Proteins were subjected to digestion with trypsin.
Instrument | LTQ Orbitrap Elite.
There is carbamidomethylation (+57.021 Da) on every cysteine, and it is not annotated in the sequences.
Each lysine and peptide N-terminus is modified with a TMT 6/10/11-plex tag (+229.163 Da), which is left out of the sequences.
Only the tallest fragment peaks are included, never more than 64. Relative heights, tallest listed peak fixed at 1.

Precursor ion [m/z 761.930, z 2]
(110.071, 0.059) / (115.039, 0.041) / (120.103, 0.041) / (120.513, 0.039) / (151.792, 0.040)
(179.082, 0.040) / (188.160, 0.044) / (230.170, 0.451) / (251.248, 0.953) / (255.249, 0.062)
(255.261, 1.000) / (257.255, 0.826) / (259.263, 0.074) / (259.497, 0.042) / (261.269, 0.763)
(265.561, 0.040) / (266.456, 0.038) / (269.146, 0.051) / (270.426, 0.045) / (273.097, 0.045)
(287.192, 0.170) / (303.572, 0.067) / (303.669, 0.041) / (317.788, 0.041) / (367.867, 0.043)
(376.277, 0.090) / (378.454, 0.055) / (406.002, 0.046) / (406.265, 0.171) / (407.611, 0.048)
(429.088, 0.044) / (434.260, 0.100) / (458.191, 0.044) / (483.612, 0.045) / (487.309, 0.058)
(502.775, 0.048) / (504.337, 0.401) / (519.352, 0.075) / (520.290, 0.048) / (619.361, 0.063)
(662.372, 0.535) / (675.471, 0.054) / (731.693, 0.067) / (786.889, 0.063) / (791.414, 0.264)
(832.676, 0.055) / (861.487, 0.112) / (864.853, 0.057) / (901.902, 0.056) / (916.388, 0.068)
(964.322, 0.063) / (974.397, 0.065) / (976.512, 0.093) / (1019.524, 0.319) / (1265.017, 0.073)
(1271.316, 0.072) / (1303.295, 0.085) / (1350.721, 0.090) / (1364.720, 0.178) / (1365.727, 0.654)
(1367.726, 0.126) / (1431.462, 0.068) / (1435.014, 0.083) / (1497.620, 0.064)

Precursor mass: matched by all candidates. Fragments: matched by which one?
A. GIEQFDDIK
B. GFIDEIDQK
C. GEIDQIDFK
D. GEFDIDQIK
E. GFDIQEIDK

B, namely GFIDEIDQK.

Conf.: firm, 99%
Marked peaks: 230.170 = intact tag | 287.192 = b1 | 376.277 = y1 | 406.265 = a2 | 434.260 = b2 | 487.309 = y2-NH3 | 504.337 = y2 | 519.352 = a3 | 619.361 = y3 | 662.372 = b4 | 791.414 = b5 | 861.487 = y5 | 976.512 = y6 | 1019.524 = b7